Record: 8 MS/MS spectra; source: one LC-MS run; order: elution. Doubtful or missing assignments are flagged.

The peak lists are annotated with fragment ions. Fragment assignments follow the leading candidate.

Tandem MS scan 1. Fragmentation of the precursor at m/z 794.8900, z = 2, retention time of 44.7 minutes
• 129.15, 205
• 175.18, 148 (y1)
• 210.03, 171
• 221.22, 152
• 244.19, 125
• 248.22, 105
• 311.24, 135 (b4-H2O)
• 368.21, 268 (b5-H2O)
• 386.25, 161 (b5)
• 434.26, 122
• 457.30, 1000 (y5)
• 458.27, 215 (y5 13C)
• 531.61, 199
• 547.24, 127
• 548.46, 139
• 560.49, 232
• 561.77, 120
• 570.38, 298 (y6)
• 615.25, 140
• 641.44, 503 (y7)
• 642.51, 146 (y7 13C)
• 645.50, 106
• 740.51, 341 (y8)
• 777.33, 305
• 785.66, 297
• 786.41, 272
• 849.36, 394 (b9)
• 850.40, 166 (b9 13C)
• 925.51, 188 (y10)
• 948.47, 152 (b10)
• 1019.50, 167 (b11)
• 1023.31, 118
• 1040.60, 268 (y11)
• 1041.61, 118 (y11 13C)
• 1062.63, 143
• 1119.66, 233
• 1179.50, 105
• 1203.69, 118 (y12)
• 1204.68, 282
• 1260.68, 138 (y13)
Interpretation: (+26.02)-GGSTGYDNAVALPAGGR
Assignment confidence: 0.85
Alternatives: other (prob. 0.15)
Neutral mass: 1587.765 Da

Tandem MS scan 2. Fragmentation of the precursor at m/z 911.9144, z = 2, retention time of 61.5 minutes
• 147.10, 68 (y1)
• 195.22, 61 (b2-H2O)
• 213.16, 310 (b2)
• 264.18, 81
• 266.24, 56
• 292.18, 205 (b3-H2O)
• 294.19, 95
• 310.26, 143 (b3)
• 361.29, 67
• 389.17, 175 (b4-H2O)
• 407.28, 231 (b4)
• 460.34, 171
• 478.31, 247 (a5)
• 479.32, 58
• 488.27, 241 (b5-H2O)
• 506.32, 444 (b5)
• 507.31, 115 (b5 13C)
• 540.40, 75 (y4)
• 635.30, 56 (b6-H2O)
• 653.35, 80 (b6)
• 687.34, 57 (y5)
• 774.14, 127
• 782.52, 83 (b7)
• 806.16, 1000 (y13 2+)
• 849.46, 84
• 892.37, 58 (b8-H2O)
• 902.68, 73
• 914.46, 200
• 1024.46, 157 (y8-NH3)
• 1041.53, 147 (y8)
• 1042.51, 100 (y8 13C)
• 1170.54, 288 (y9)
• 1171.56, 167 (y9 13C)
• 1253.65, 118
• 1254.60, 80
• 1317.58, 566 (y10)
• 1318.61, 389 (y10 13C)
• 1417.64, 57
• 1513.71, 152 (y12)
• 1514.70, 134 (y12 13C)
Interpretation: (+26.02)-EGPPVFEQPEM(+15.99)TYEK
Assignment confidence: 0.80
Alternatives: other (prob. 0.20)
Neutral mass: 1821.814 Da

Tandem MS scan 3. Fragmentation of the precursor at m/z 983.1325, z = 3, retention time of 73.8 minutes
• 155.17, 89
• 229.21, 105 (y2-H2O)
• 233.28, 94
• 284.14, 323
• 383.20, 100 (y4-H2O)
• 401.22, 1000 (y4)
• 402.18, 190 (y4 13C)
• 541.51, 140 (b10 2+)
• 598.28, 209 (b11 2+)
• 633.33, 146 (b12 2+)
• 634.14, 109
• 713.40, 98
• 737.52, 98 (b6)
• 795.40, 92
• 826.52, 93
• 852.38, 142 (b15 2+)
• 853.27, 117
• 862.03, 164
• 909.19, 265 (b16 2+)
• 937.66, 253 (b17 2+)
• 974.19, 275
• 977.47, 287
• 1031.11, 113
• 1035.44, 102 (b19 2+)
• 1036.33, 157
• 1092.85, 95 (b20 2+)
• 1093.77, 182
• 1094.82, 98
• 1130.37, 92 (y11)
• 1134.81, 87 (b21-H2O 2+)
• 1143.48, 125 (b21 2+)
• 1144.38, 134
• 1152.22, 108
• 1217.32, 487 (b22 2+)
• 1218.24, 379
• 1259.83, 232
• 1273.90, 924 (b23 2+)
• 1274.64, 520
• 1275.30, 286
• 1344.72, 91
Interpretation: RC(+57.02)VAHLTGEGIAYC(+57.02)DLGPVDTM(+15.99)LPGEV picked at isotope +1
Assignment confidence: 0.90
Neutral mass: 2946.376 Da (M+1 peak)

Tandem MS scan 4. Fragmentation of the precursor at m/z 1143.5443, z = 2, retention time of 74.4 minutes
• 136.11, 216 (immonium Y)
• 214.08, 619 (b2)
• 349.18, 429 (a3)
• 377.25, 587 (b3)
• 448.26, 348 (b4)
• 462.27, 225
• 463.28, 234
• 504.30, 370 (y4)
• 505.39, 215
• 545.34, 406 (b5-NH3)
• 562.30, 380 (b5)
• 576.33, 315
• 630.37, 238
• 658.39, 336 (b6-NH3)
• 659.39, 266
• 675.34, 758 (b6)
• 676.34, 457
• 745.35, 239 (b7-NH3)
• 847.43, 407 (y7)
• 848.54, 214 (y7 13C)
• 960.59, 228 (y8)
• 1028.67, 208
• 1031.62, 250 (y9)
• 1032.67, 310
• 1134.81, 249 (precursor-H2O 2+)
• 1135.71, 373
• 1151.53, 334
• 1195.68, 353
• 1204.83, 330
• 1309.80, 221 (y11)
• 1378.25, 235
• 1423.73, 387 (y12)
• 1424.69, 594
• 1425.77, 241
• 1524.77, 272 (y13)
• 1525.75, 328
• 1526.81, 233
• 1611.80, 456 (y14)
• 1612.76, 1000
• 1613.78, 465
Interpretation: VNYANISTNN(+0.98)YALDEVEEVK
Assignment confidence: 0.50
Alternatives: VNYANISTN(+0.98)NYALDEVEEVK (prob. 0.25); other (prob. 0.25)
Neutral mass: 2285.074 Da

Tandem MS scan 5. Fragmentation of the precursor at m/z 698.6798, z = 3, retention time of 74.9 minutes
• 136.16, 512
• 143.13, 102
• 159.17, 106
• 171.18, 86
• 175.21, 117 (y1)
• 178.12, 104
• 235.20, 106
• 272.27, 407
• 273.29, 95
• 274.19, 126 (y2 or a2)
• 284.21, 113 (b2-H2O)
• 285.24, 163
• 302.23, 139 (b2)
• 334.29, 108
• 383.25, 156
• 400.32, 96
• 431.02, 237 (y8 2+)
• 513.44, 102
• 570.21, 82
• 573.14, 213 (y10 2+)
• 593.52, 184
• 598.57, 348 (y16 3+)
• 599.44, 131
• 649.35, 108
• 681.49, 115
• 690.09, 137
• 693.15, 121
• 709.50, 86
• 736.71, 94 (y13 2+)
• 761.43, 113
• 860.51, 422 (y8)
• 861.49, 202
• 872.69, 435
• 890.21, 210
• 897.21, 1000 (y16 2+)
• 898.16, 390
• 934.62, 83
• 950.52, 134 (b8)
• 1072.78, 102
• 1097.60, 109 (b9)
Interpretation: (+42.01)-VC(+57.02)PSHVLDFHPGDAFVVR
Assignment confidence: 0.35
Alternatives: other (prob. 0.65)
Neutral mass: 2093.018 Da

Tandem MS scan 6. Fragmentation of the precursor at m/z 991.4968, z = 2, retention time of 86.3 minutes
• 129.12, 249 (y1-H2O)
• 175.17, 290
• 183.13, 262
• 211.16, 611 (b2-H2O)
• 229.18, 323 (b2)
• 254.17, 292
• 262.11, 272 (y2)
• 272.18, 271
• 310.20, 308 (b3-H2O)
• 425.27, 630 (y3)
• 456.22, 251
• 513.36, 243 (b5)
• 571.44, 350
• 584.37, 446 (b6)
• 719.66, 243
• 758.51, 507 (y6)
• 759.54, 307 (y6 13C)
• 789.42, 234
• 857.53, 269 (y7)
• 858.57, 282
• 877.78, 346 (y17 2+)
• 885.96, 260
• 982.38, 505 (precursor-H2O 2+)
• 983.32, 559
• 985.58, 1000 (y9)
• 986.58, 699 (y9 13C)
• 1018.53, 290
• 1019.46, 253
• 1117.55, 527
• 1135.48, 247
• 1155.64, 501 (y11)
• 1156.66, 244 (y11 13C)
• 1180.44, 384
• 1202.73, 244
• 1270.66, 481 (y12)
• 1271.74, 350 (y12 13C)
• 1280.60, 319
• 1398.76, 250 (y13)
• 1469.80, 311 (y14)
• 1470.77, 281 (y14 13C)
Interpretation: (+42.01)-VSVGQAQDGIGAVSFVYDK
Assignment confidence: 0.70
Alternatives: other (prob. 0.30)
Neutral mass: 1980.979 Da

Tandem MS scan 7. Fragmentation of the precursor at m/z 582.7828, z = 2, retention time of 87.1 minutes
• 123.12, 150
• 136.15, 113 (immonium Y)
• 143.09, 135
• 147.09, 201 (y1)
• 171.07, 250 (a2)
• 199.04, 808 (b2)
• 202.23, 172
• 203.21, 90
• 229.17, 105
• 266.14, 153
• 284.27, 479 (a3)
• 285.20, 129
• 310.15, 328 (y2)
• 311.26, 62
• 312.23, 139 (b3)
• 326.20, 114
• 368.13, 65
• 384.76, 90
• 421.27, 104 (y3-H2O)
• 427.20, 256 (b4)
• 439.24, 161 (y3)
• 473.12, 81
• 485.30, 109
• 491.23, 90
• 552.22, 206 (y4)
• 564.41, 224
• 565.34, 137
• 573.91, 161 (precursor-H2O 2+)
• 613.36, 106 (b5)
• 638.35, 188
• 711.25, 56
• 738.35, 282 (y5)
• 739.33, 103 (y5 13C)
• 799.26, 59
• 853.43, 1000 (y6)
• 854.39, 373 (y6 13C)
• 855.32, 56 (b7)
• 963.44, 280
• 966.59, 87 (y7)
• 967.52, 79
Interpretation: (+26.02)-DGIDWLEYK
Assignment confidence: 0.90
Neutral mass: 1163.551 Da

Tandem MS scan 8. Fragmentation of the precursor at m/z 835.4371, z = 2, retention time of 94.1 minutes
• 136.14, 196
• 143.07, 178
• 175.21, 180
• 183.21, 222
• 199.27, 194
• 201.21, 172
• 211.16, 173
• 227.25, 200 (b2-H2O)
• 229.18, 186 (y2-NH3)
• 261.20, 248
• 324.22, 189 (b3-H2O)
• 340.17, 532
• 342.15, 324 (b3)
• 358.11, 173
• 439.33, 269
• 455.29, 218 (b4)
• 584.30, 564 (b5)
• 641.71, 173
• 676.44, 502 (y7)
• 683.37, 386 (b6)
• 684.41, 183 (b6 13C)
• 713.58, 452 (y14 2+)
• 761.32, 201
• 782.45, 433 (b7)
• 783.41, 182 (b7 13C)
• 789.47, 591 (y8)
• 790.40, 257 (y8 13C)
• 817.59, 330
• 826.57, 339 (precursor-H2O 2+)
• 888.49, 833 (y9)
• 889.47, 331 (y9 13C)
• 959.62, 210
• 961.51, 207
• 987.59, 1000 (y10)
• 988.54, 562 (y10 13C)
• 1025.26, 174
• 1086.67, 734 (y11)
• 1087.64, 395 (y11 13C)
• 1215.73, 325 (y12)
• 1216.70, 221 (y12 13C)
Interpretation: (+42.01)-DSPLEVVVLNDSGGVK
Assignment confidence: 0.85
Alternatives: other (prob. 0.15)
Neutral mass: 1668.860 Da

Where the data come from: The sample originates from Arabidopsis thaliana. The proteins were cleaved with trypsin. Which instrument? Orbitrap Fusion. Low-resolution MS/MS; allow 0.5 m/z on fragment masses.